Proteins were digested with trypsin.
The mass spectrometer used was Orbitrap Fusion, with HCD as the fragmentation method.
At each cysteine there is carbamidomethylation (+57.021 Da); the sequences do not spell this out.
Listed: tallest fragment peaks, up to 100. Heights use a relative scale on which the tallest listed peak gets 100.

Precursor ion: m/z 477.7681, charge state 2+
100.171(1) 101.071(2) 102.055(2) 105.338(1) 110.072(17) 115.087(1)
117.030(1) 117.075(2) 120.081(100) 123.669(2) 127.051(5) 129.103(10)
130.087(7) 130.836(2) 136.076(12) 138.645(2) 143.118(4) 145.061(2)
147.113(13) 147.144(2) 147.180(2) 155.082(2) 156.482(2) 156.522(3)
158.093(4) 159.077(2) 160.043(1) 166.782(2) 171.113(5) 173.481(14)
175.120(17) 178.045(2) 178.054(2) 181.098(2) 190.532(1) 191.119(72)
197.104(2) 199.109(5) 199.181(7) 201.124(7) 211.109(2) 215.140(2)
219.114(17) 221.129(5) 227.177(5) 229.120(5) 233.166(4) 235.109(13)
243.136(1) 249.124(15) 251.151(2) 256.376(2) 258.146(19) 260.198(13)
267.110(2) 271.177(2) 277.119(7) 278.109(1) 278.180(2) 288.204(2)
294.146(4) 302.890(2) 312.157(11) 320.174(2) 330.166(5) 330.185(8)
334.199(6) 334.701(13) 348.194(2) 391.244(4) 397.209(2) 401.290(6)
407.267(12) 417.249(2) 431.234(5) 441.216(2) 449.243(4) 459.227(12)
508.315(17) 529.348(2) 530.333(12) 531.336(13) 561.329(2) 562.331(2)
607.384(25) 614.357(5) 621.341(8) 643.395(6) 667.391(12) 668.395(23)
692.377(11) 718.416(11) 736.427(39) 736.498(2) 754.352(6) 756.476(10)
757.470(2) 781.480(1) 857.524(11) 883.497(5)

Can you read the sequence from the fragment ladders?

Since the precursor at m/z 477.7681 has charge 2+, its neutral mass is 953.522 Da.

y series | from C-terminus | start H2O + H+ (19.018):
y1 147.113: +128.095 = K
y2 260.198: +113.085 = L/I
y3 407.267: +147.069 = F
y4 508.315: +101.048 = T
y5 607.384: +99.069 = V
y6 736.427: +129.043 = E
y7 883.497: +147.070 = F
Between the last y ion and the whole peptide (MH+): 71.03 = A

matched_peptide = AFEVTFIK; calculated_mass = 953.522 Da. The masses do not tell L from I, so that choice is not read from the ladders.

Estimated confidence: confident, 99%
Fragment matches: y1 at 147.11 | y2 at 260.20 | y3 at 407.27 | y4 at 508.32 | y5 at 607.38 | y6 at 736.43 | y7 at 883.50 | b2 at 219.11 | y1-H2O at 129.10 | y1-NH3 at 130.09 | y6-H2O at 718.42 | a2 at 191.12 | internal-VT at 201.12 | internal-EV-H2O at 211.11 | internal-TF-CO at 221.13 | internal-EV at 229.12 | internal-TF at 249.12 | internal-FE at 277.12 | internal-EVT-H2O at 312.16 | internal-EVT at 330.17 | internal-VTF-H2O at 330.19 | internal-VTF at 348.19 | imm. E at 102.06 | imm. F at 120.08